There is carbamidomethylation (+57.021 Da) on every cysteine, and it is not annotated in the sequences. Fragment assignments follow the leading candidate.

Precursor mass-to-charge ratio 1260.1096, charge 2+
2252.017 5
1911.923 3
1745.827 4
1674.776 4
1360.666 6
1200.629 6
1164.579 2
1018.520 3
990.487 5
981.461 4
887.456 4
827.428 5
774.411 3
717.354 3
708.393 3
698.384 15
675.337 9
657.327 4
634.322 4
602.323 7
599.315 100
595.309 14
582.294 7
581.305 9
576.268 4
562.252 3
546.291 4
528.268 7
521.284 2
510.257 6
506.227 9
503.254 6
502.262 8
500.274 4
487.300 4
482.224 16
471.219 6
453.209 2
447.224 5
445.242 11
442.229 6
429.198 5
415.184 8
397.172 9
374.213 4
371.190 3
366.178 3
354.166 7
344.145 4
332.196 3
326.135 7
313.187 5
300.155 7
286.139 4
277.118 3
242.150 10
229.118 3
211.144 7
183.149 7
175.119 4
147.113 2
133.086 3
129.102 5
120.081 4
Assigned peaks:
mz,ion
120.08,F immonium
129.10,y(1)-H2O
147.11,y(1)
183.15,internal PL-CO
211.14,internal PL
229.12,b(2)
286.14,internal VDA
300.16,internal DAL
326.14,b(3)-H2O
332.20,internal ALF
344.15,b(3)
366.18,internal PGPN
397.17,b(4)-H2O
415.18,b(4)
445.24,y(4)
447.22,internal DALF
453.21,internal PGPNS
500.27,a(5)
502.26,y(5)
503.25,internal PLYE
510.26,b(5)-H2O
528.27,b(5)
581.31,y(6)-H2O
582.29,y(6)-NH3
599.32,y(6)
602.32,internal PLYEV
657.33,b(6)-H2O
675.34,b(6)
698.38,y(7)
774.41,b(7)
827.43,y(8)
990.49,y(9)
1200.63,y(11)
1360.67,y(12)
1674.78,y(15)
1745.83,y(16)
Best match: EVDALFVAGQECPLYEVPGPNSK
Probability correct: 99%
Calculated mass: 2518.2050 Da
Mass error: -0.1 ppm
Explained intensity: 68%
Bond coverage: 16 of 22
Precursor neutral mass: 2518.205 Da
Order taken from the database: E1-V2, G9-E11, P13-L14, P20-S22

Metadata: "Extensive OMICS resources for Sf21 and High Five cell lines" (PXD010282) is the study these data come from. The study's record names Spodoptera frugiperda and Trichoplusia ni. Recorded for this sample: strain: Sf21; material: cells; extract: tryptic peptides, high pH reversed-phase prefractionated; method: MaxQuant Andromeda peak list, HCD FTMS. The peptides come from proteins digested with trypsin. Processing: isotope clusters collapsed and converted to charge 1; other peaks left as measured.